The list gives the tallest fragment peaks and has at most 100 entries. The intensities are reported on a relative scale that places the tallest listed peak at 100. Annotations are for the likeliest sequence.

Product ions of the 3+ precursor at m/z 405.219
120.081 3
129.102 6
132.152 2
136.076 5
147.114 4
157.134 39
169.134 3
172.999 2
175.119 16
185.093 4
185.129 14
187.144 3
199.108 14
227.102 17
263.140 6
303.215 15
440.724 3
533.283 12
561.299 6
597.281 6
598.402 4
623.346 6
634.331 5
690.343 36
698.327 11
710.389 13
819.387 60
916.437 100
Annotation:
y1 +R 175.119
y2 +K 303.215
y4 +EE 561.299
y5 +E 690.343
y6 +E 819.387
y7 +P 916.437
b2 +AL 185.129
a2 157.134
internal PE-CO 199.108
internal PE 227.102
Candidate: ALLPEEEEKR
Certainty: 0.99
Other possibilities: -
PTMs: none
Molecular formula: C52H88N14O19
Cleavages seen: 7 of 9
Stretches of unproven order: A1-L2

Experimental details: Species in the dataset: Spodoptera frugiperda and Trichoplusia ni. Experimental condition: strain: High Five; material: cells; extract: tryptic peptides, high pH reversed-phase prefractionated; method: MaxQuant Andromeda peak list, HCD FTMS. Proteins were proteolysed with trypsin. The peak lists were processed by MaxQuant, which moves fragments of known charge to their 1+ m/z.